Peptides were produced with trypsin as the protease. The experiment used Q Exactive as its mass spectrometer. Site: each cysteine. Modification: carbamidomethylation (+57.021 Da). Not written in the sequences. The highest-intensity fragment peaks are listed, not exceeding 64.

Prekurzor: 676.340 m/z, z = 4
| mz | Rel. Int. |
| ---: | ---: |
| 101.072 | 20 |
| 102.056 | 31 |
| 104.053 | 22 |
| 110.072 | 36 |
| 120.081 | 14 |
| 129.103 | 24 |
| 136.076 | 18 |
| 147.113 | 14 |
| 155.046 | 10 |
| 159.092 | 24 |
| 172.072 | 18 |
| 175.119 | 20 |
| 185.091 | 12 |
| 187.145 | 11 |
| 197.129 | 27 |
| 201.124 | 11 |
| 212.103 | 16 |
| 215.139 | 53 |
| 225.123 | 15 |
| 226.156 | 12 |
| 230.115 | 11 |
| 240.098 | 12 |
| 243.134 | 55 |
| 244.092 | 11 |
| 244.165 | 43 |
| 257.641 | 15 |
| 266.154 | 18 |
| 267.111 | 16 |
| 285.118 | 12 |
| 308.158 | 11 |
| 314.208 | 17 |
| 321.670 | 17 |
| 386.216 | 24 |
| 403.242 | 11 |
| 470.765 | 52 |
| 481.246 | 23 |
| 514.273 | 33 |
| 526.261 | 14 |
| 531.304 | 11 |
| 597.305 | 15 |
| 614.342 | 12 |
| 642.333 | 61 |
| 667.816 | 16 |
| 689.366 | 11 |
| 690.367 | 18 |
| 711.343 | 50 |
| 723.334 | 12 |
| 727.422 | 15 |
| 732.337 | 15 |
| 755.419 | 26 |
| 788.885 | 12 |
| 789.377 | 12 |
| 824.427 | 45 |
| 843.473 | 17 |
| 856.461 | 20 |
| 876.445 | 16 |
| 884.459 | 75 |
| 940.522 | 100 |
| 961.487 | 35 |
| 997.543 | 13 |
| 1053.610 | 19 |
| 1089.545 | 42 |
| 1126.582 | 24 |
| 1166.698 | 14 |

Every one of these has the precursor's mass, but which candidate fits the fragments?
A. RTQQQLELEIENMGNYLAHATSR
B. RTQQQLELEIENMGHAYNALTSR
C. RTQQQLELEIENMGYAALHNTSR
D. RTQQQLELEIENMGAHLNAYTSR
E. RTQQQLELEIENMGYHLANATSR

Choice D, RTQQQLELEIENMGAHLNAYTSR.

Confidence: 99%
Peak assignments: 884.459 b7, 642.333 b5, 243.134 internal-LE, 215.139 internal-LE-CO, 711.343 y6, 824.427 y7, 1089.545 y10, 110.072 imm H, 961.487 y8, 514.273 b4, 102.056 imm E, 755.419 b6, 386.216 b3, 1126.582 b9, 481.246 y8++, 104.053 imm M, 856.461 a7, 175.119 y1, 101.072 imm Q, 136.076 imm Y, 321.670 b5++, 212.103 internal-TQ-H2O, 667.816 y12++, 732.337 y13++, 727.422 a6, 597.305 y5, 257.641 b4++, 225.123 internal-LE-H2O, 526.261 y4, 997.543 b8, 788.885 y14++, 723.334 y13-H2O++, 614.342 a5, 230.115 internal-TQ, 244.092 internal-EN